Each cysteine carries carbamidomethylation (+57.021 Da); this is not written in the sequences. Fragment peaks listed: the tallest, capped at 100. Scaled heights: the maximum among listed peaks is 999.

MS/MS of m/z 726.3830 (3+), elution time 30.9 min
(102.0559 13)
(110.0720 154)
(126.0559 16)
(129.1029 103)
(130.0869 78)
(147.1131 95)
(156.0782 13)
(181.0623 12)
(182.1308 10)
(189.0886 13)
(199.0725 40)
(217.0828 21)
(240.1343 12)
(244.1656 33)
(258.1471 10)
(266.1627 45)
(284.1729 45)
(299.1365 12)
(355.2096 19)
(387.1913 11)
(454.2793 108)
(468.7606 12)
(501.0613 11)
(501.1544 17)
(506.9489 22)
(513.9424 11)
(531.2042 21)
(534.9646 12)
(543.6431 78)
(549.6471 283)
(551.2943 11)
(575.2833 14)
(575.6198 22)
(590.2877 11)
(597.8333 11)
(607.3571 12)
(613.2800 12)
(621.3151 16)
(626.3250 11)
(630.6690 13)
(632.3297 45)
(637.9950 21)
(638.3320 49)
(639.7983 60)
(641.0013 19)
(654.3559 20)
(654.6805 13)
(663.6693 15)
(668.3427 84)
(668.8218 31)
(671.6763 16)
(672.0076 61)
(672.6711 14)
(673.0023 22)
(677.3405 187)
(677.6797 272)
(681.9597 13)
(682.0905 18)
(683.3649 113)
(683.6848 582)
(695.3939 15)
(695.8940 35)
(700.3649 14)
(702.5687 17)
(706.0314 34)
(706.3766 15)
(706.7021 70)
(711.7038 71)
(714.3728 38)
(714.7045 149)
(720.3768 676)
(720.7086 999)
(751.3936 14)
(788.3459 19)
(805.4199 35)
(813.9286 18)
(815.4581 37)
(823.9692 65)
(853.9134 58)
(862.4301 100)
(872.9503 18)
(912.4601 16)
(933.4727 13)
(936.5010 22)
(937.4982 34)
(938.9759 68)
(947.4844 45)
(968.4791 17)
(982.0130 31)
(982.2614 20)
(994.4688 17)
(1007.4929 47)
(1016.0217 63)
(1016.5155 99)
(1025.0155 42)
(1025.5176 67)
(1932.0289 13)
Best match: ESAGADTRPTVRPRNDVAHK
Conf.: 0.90
Molecular formula: C89H149N33O31 | Monoisotopic mass: 2176.1097 Da | Backbone bonds with an ion: 9 of 19 | Protein: NADH dehydrogenase [ubiquinone] iron-sulfur protein 3, mitochondrial (NDUFS3, O75489) | Position in protein: 37-56 | Organism: Homo sapiens
Fragment assignments: {"147.1131": "y1 +K", "284.1729": "y2 +H", "355.2096": "y3 +A", "454.2793": "y4 +V", "936.5010": "y8", "468.7606": "y8^2", "695.3939": "y12^2", "823.9692": "y14^2 +TR", "654.3559": "y18^3", "683.3649": "y19^3 +S", "217.0828": "b2 +ES", "531.2042": "b6", "788.3459": "b8 +TR", "621.3151": "b12^2", "862.4301": "b16^2", "947.4844": "b18^2 +VA", "1016.0217": "b19^2 +H", "129.1029": "y1-H2O", "130.0869": "y1-NH3", "266.1627": "y2-H2O", "551.2943": "y5-H2O", "815.4581": "y14-NH3^2", "199.0725": "b2-H2O", "853.9134": "b16-NH3^2", "938.9759": "b18-NH3^2", "1007.4929": "b19-NH3^2", "102.0559": "a1", "189.0886": "a2", "720.3768": "prec-H2O^3", "720.7086": "prec-NH3^3", "110.0720": "H immonium", "1016.5155": "b19^2 isotope"}

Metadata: This sample is of Homo sapiens origin. Experimental condition: method: Q Exactive, LC-MS/MS. Proteolysis was carried out with trypsin. Dissociation method: HCD.